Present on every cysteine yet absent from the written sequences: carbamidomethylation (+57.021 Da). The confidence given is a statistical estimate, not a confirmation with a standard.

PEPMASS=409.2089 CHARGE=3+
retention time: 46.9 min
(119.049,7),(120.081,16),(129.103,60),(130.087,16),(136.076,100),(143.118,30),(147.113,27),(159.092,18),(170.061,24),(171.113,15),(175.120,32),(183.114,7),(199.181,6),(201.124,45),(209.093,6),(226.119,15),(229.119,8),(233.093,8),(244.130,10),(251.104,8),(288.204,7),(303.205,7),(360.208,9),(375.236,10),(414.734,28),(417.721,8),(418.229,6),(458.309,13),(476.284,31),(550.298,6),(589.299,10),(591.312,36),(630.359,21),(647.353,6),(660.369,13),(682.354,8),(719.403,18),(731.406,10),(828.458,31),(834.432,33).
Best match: none found
Measured neutral mass: 1224.605 Da

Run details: The proteins underwent trypsin digestion. The instrument was Orbitrap Fusion Lumos.